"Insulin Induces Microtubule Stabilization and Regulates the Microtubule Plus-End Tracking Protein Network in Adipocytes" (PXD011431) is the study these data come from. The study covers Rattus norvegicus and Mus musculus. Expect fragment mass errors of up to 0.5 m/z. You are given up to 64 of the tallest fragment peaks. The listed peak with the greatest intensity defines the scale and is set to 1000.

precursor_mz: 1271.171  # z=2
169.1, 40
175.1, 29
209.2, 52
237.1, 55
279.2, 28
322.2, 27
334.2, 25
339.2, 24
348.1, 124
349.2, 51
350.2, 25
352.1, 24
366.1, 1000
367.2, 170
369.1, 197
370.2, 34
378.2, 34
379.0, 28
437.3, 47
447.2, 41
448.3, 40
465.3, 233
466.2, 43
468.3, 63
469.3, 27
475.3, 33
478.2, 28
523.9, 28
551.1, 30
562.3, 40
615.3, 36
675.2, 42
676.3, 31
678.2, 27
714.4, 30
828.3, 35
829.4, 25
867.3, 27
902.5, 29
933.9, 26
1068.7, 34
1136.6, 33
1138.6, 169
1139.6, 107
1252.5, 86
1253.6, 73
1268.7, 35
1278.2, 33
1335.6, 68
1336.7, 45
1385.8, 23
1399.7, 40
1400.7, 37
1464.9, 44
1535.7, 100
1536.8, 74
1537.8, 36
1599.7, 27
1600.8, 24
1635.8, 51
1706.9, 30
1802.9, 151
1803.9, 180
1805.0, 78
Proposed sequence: DLHVPIPAVAEM(ox)NPNVNVFVPPR (prob. 0.99)
Calculated mass: 2540.3210 Da | Intensity explained: 63% | Cleavages seen: 14 of 22 | Measured neutral mass: 2540.327 Da
Ions assigned:
mz,ion
175.1,y1
348.1,b3-H2O
352.1,y3-NH3
366.1,b3
367.2,b3 M+1
369.1,y3
370.2,y3 M+1
437.3,a4
447.2,b4-H2O
465.3,b4
466.2,b4 M+1
468.3,y4
469.3,y4 M+1
562.3,b5
615.3,y5
675.2,b6
714.4,y6
828.3,y7
933.9,y17²⁺
1138.6,y10
1139.6,y10 M+1
1252.5,y11
1253.6,y11 M+1
1385.8,b13-H2O
1399.7,y12
1400.7,y12 M+1
1599.7,y14
1600.8,y14 M+1